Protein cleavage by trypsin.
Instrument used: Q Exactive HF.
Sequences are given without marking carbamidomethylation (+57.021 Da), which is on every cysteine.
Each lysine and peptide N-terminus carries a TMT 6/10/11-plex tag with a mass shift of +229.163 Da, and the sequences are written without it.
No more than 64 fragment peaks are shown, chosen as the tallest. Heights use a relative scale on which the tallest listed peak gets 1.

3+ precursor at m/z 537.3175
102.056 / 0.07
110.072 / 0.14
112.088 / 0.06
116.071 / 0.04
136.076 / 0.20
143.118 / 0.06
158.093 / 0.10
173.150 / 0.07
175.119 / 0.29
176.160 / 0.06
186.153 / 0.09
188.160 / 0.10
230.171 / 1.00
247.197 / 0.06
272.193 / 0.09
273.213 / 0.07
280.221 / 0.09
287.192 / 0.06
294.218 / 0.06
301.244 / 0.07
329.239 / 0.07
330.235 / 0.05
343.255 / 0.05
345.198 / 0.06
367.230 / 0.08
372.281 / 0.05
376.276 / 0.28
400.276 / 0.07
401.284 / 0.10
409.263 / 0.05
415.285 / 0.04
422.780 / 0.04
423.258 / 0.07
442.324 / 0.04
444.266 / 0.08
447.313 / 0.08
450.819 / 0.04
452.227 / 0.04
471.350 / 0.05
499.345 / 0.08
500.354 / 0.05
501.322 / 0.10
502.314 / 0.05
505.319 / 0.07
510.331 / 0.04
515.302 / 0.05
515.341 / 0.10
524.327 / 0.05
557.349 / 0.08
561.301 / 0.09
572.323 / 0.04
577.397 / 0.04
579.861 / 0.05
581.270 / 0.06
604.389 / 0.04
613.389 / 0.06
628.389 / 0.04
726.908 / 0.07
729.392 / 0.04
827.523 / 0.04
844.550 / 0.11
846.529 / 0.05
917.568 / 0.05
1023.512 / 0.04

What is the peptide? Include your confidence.
#1 KLTVEENYR 0.99

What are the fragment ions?
175.119 y1 +R; 452.227 y3 +NY; 581.270 y4 +E; 1023.512 y8; 294.218 b1(2+) +K; 401.284 b3(2+) +LT; 450.819 b4(2+) +V; 515.341 b5(2+) +E; 579.861 b6(2+) +E; 158.093 y1-NH3; 102.056 imm. E; 112.088 imm. R-NH3; 136.076 imm. Y; 230.171 tag ion

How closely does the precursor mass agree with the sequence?
The m/z calculates to 537.3153, so the error is +4.1 ppm.

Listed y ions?
y1, y3, y4 and y8.